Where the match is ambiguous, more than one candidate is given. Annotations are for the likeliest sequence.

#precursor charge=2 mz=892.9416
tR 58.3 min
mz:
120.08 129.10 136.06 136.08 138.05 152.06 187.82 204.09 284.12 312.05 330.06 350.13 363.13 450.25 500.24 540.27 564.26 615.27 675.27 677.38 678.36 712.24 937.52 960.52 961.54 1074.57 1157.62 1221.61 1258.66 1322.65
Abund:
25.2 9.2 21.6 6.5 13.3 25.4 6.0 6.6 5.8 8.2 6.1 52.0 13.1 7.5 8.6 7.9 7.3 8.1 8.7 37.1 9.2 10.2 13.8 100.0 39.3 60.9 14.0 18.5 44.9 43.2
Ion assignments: 450.25 -> y4+; 677.38 -> y6+; 960.52 -> y9+; 1074.57 -> y10+; 1221.61 -> y11+; 1322.65 -> y12+; 350.13 -> b3+; 564.26 -> b5+; 1258.66 -> y12-CH4SO+; 363.13 -> int TM(ox)N; 120.08 -> imm. F
Candidate peptides:
1. SDFITM(ox)NPSVVQRAFG - probable
Modified residues: oxidation on M6 | Calculated monoisotopic mass: 1783.8563 Da | Error: +6.9 ppm | Explained intensity: 64% | Protein match: CMP-N-acetylneuraminate-poly-alpha-2,8-sialyltransferase (ST8SIA4, Q92187) | Organism: Homo sapiens | Precursor neutral mass: 1783.869 Da | Residues the ladder does not order: S1-F3, P8-V10, V11-Q12, R13-G16

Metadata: Biological source: Homo sapiens. Sample details: strain: C1R.B*35:01; material: B-lymphoblastoid cells; genotype: transfected with HLA-B*35:01; treatment: uninfected; extract: HLA class I peptides immunopurified with W6/32 antibody; fraction: pool 5. Take into account that no protease digestion was applied to these peptides. Mass spectrometer used: Q Exactive.